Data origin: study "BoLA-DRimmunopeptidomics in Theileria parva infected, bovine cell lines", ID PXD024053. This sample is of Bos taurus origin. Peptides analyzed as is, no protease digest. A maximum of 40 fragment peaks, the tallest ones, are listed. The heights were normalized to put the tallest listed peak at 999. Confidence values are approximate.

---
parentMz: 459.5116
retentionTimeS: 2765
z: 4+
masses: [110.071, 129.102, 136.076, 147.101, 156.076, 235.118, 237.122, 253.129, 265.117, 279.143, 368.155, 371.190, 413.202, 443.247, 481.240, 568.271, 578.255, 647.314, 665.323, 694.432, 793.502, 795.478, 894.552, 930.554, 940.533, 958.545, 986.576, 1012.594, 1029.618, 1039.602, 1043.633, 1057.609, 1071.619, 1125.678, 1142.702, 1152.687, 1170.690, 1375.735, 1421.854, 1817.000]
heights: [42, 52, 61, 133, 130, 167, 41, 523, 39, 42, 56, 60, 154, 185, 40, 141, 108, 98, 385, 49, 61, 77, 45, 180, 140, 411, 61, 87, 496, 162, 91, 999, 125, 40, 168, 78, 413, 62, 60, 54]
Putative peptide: APRKLQTYVLPSIDPH
Confidence: 0.99
Lower-ranked matches: none
PTMs: none | Molecular formula: C84H135N23O23 | Calculated mass: 1834.0101 Da | Precursor mass error: +3.9 ppm | Explained intensity: 80% | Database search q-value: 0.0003 | Precursor neutral mass: 1834.017 Da | Order taken from the database: A1-Q6
Peak assignments: imm H = 110.071, imm Y = 136.076, y1 = 156.076, y2-H2O = 235.118, int. TY-CO = 237.122, y2 = 253.129, int. TY = 265.117, y3 = 368.155, int. PSID = 413.202, y4 = 481.240, y5 = 568.271, y6-H2O = 647.314, y6 = 665.323, b6 = 694.432, b7 = 795.478, a8 = 930.554, b8-H2O = 940.533, b8 = 958.545, a9 = 1029.618, b9-H2O = 1039.602, b9 = 1057.609, a10 = 1142.702, b10-H2O = 1152.687, b10 = 1170.690